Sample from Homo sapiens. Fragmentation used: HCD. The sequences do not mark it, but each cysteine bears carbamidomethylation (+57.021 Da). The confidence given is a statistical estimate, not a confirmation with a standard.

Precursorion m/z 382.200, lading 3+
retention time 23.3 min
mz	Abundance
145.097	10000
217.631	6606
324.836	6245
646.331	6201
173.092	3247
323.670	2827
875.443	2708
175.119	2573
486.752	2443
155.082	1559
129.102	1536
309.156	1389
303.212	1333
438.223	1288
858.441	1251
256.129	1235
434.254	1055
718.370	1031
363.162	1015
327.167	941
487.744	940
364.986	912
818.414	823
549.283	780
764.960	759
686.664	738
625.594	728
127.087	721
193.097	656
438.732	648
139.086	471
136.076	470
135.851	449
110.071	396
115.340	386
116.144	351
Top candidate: TAPGTAPDMKR
Est. probability: 90%
PTMs: none | Elemental formula: C47H81N15O16S | Share of listed intensity explained: 80% | Bond coverage: 8 of 10 | Protein: 5'-nucleotidase domain-containing protein 3 (NT5DC3, Q86UY8) | Residues: 45-55 | Taxon: Homo sapiens | Order not shown by the fragments: T1-A2, T5-A6
Fragment assignments:
y1 175.119
y2 303.212
y3 434.254
y3++ 217.631
y4 549.283
y5 646.331
y5++ 323.670
y7 818.414
y8 875.443
y8++ 438.223
y9++ 486.752
y9+++ 324.836
b2 173.092
b4 327.167
b2-H2O 155.082
b4-H2O 309.156
a2 145.097
PGT internal 256.129